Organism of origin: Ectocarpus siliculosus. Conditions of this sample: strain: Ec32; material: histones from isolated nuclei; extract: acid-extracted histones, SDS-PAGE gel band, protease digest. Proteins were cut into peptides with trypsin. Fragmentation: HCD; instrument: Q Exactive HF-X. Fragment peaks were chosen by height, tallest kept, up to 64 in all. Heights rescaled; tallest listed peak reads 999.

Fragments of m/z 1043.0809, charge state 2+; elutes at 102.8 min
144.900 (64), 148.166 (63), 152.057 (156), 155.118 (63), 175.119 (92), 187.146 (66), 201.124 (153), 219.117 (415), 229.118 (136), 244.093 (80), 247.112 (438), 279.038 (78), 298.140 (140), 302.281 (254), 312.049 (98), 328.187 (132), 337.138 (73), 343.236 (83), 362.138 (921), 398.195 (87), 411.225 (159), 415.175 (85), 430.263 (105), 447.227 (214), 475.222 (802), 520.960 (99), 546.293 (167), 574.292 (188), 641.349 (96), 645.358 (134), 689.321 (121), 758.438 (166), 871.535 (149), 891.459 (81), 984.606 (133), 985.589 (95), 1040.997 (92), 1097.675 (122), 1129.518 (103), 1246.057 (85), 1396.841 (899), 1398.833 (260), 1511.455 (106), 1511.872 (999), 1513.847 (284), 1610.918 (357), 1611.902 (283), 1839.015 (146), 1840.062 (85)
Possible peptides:
#1 M(ox)VDLVDPTTLILLTNSPVK | 99%
Modifications: oxidation on M1 | Chemical formula: C93H161N21O30S | Bonds covered: 12 of 18 | Order not fixed by the main ion series: M1-V2, P7-T9, T14-N15, P17-K19
Identified fragments: 201.124 (internal DL-CO); 219.117 (a2); 229.118 (internal DL); 247.112 (b2); 298.140 (b3-CH4SO); 328.187 (internal VDL); 343.236 (y3); 362.138 (b3); 411.225 (b4-CH4SO); 430.263 (y4); 447.227 (a4); 475.222 (b4); 546.293 (a5); 574.292 (b5); 645.358 (y6); 689.321 (b6); 758.438 (y7); 871.535 (y8); 984.606 (y9); 1097.675 (y10); 1396.841 (y13); 1511.872 (y14); 1610.918 (y15); 1839.015 (y17)